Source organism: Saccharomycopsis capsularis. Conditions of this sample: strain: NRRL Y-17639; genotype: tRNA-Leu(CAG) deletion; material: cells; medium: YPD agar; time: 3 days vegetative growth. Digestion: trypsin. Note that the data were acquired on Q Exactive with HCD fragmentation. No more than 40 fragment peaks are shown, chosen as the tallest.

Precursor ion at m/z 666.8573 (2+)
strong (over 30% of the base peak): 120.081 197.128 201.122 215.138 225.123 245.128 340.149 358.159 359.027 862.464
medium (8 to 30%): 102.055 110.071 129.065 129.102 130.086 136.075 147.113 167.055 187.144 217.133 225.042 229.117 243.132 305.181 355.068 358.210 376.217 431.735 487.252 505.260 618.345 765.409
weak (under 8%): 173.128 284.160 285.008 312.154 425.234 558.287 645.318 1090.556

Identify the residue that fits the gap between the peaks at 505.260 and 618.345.
Difference 113.085, in line with leucine or isoleucine (L/I) (residue mass 113.084).

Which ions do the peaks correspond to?
147.113 = y1 +K, 305.181 = y3 +SA, 376.217 = y4 +A, 505.260 = y5 +E, 618.345 = y6 +I, 765.409 = y7 +F, 862.464 = y8 +P, 431.735 = y8^2, 1090.556 = y10 +N[Deamidated]I, 243.132 = b2 +EL, 358.159 = b3 +N[Deamidated], 129.102 = y1-H2O, 130.086 = y1-NH3, 201.122 = y2-NH3, 358.210 = y4-H2O, 487.252 = y5-H2O, 225.123 = b2-H2O, 340.149 = b3-H2O, 102.055 = a1, 215.138 = a2, 217.133 = int(PF-CO), 229.117 = int(LN[Deamidated]), 245.128 = int(PF), 558.287 = int(PFIEA), 645.318 = int(PFIEAS), 120.081 = imm F

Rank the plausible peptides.
  ELN[Deamidated]IPFIEASAK (99%)